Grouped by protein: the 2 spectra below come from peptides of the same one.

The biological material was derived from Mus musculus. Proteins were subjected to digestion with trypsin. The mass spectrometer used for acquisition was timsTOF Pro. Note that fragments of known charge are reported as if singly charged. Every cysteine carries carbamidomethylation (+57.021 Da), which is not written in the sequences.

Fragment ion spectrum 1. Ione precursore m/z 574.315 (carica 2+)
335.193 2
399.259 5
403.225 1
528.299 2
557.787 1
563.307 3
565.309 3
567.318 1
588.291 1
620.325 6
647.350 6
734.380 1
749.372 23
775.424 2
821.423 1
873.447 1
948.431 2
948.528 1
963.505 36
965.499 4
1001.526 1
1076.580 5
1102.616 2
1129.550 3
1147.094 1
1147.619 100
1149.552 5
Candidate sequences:
1. AIK(hib)EGDLSTK | 90%
Annotation: y3 = 335.193, y5 = 563.307, y6 = 620.325, y7 = 749.372, y8 = 963.505, y9 = 1076.580, b3 = 399.259, b4 = 528.299, b9 = 1001.526, b5-H2O = 567.318, p-H2O++ = 565.309, p = 1147.619

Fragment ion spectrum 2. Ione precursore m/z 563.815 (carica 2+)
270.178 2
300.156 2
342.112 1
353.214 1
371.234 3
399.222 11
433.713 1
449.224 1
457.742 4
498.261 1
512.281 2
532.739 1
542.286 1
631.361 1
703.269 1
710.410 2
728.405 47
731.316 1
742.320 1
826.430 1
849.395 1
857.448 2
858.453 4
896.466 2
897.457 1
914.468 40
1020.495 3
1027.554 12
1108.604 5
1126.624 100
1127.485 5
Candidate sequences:
1. VLGEPK(hib)QNR | 90%
Annotation: y4 = 631.361, y5 = 728.405, y6 = 857.448, y7 = 914.468, y7++ = 457.742, y8 = 1027.554, b3 = 270.178, b4 = 399.222, b6 = 710.410, y7-H2O = 896.466, y7-NH3 = 897.457, y7-NH3++ = 449.224, p = 1126.624, internal-LGE = 300.156

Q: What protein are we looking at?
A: Protein-glutamine gamma-glutamyltransferase 2 (Tgm2, P21981).

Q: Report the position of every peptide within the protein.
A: AIKEGDLSTK (378-387), VLGEPKQNR (592-600).

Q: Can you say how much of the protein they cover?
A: The covered part amounts to 19 of 686 residues (3%).